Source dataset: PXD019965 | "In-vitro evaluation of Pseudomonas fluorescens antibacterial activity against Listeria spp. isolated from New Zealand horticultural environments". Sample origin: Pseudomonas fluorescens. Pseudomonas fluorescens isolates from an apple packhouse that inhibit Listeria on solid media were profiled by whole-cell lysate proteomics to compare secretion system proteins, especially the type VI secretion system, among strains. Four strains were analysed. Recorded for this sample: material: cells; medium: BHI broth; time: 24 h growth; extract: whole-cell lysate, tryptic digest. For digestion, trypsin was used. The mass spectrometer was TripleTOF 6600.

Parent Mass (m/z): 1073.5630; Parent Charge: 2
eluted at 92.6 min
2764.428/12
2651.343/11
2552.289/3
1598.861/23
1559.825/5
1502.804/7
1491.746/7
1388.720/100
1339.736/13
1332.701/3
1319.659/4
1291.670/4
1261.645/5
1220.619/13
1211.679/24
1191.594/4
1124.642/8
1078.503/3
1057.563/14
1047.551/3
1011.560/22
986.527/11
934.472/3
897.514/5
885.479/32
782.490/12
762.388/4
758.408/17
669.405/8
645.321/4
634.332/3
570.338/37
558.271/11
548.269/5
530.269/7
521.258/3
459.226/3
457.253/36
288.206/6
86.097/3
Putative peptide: IGTEFPLPAYATPGSAGLDLR, 90%
Error: +0.4 ppm
Backbone bonds with an ion: 9 of 20
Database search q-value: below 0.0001
Source protein: Deoxyuridine 5'-triphosphate nucleotidohydrolase (dut, A0A7Z6QRV6)
Protein positions: 13-33
Species: Pseudomonas fluorescens
Measured neutral mass: 2145.111 Da
Order not shown by the fragments: I1-F5, P13-D19, L20-R21
What each peak is:
mz,ion
86.097,immonium L/I
288.206,y2
530.269,b5-H2O
548.269,b5
645.321,b6
758.408,b7
885.479,y9
986.527,y10
1057.563,y11
1220.619,y12
1261.645,b12
1291.670,y13
1388.720,y14
1598.861,y16